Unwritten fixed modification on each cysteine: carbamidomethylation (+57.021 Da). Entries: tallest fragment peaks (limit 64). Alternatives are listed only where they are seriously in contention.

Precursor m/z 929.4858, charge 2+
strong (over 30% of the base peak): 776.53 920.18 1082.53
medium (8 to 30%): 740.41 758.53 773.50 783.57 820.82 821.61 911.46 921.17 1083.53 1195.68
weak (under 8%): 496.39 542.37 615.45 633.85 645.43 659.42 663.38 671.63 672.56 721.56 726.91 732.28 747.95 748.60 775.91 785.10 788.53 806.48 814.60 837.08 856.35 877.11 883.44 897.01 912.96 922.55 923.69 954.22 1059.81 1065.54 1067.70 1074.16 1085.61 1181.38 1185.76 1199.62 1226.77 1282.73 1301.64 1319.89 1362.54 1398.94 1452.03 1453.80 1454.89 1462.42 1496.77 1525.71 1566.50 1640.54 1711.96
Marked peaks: 1082.53 [y9+], 920.18 [prec-H2O++], 776.53 [b7+], 758.53 [b7-H2O+], 773.50 [y6+], 1083.53 [y9+ 13C], 1195.68 [y10+], 496.39 [y4+], 663.38 [b6+], 1525.71 [b13+], 659.42 [y5+], 1085.61 [b10+], 645.43 [b6-H2O+], 1067.70 [b10-H2O+], 1282.73 [y11+], 1711.96 [b15+], 806.48 [y14++], 1065.54 [y9-NH3+], 748.60 [a7+], 1199.62 [b11+]
Peptide call: VFLESSLPVINYYDAK
Certainty: 99%
Mods: none
Molecular formula: C88H132N18O26
Precursor mass error: +0.6 ppm
Intensity explained: 58%
Precursor neutral mass: 1856.957 Da
Residues whose order the peaks leave open: V1-F2, L3-S5, P8-I10, D14-A15

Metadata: Enzyme used for proteolysis: trypsin. MS used: LTQ Orbitrap. The fragment scans are low resolution (about ±0.5 m/z).